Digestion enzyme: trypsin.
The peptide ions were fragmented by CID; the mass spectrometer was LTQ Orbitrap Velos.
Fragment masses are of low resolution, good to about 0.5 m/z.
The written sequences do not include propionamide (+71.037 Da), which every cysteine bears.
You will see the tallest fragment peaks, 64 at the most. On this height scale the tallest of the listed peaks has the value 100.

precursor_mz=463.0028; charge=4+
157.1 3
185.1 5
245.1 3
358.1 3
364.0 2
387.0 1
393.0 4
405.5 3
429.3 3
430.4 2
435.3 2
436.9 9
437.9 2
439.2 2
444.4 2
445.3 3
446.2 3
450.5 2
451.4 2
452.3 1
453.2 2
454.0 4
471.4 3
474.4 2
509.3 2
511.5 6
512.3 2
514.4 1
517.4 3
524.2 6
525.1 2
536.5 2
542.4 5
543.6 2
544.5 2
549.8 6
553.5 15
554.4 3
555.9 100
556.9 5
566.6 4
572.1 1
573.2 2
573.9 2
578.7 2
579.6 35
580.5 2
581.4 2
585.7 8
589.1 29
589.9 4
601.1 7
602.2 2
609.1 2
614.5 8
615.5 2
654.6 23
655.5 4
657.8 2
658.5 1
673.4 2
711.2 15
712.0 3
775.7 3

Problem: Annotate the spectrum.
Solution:
  451.4 y9++
  553.5 y11++
  589.1 y12++
  654.6 y13++
  436.9 y13+++
  711.2 y14++
  555.9 y16+++
  579.6 y17+++
  185.1 b2+
  429.3 b4+
  542.4 b5+
  157.1 a2+

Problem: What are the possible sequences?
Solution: LADEIMAGFKGEGAAIKK
P(correct): 0.99
Next best: none

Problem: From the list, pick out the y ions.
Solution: y9, y11, y12, y13, y14, y16 and y17.

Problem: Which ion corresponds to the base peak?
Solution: m/z 555.9 represents y16+++, namely the last 16 residues (DEIMAGFKGEGAAIKK), charge 3+.

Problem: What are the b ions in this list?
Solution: b2, b4 and b5.